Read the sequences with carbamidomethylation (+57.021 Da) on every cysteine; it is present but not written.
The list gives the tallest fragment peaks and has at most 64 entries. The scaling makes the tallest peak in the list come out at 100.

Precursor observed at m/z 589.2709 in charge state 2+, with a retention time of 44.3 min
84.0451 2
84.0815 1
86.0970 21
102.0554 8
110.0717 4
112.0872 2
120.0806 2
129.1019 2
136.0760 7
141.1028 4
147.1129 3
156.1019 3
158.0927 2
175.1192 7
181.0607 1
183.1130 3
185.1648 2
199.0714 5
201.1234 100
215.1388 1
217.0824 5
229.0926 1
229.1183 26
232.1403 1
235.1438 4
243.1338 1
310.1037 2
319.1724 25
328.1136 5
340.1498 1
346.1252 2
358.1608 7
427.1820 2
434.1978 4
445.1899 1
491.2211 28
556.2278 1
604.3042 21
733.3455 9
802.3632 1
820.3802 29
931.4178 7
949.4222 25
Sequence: DIESELGDSGR, 0.99
Modified residues: none; Calculated mass: 1176.5259 Da; Precursor mass error: +1.2 ppm; Explained intensity: 89%; Backbone bonds with an ion: 9 of 10; Order taken from the database: D1-I2
Assigned peaks:
84.0451: E-H2O immonium
86.0970: L/I immonium
102.0554: E immonium
112.0872: R-NH3 immonium
158.0927: y1-NH3
175.1192: y1
199.0714: int. ES-H2O
201.1234: a2
215.1388: int. IE-CO
217.0824: int. ES
229.1183: b2
232.1403: y2
243.1338: int. IE
319.1724: y3
328.1136: int. ESE-H2O
340.1498: b3-H2O
346.1252: int. ESE
358.1608: b3
427.1820: b4-H2O
434.1978: y4
445.1899: b4
491.2211: y5
556.2278: b5-H2O
604.3042: y6
733.3455: y7
802.3632: y8-H2O
820.3802: y8
931.4178: y9-H2O
949.4222: y9

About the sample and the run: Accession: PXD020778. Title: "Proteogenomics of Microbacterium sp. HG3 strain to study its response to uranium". Species sampled: Microbacterium sp. Conditions of this sample: strain: HG3. Proteins were digested with trypsin. Instrument for these spectra: Q Exactive HF.